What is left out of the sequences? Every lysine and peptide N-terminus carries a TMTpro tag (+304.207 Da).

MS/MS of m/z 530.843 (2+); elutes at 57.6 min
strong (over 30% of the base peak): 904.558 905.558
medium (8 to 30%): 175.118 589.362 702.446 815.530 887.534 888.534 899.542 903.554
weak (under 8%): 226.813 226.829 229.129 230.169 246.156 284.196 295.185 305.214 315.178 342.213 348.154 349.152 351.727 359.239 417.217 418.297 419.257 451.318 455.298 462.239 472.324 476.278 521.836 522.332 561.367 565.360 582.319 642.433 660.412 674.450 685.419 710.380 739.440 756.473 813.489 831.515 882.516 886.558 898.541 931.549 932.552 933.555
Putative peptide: NGLLLAR
Match confidence: almost certain
Modified residues: only the fixed ones | Theoretical neutral mass: 1059.6725 Da | Intensity explained: 31% | Bonds covered: 6 of 6 | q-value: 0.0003 | Precursor neutral mass: 1059.671 Da | Order taken from the database: none
Fragment assignments: 175.118 [y1]; 246.156 [y2]; 359.239 [y3]; 472.324 [y4]; 642.433 [y6]; 419.257 [b1]; 476.278 [b2]; 589.362 [b3]; 702.446 [b4]; 815.530 [b5]; 886.558 [b6]; 229.129 [y2-17]; 342.213 [y3-17]; 455.298 [y4-17]; 685.419 [b4-17]; 561.367 [a3]; 674.450 [a4]; 521.836 [precursor-18^2]; 522.332 [precursor-17^2]; 284.196 [GLL internal]; 305.214 [whole tag]

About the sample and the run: The proteins had been digested by trypsin. The mass spectrometer used for acquisition was Orbitrap Fusion Lumos.